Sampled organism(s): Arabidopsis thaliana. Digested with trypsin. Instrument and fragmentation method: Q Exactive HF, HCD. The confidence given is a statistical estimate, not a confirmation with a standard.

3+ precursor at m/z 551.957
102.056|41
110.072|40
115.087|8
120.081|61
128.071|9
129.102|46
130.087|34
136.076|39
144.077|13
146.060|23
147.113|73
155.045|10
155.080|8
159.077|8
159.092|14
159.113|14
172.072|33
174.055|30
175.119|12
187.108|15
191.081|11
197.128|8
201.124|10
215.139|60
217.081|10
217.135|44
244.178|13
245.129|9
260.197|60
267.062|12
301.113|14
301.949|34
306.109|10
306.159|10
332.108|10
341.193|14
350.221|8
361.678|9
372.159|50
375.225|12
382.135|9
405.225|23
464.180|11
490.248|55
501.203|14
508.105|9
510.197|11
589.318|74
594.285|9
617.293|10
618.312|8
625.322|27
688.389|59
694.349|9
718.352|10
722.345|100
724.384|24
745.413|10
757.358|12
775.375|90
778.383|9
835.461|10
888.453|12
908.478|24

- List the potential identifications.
  VIHEDQPFVVN(+0.98)DLK
P(correct): 99%

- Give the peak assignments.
  imm E 102.056, imm H 110.072, imm F 120.081, y1-H2O 129.102, y1-NH3 130.087, y1 147.113, y2 260.197, b3 350.221, b6 2+ 361.678, y3 375.225, internal HED 382.135, y4 490.248, internal HEDQ 510.197, y5 589.318, b5 594.285, y6 688.389, a6 694.349, b6 722.345, y7 835.461

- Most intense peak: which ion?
  That peak, m/z 722.345, is b6: the first 6 residues (VIHEDQ), charge 1+.

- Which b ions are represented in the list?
  b3, b5 and b6.

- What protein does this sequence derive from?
  Metallo-beta-lactamase domain-containing protein (AN1_LOCUS12735, A0A654F6W7), residues 229 to 242 (not unique: other genes encoding it, 5).

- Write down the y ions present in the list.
  y1, y2, y3, y4, y5, y6 and y7.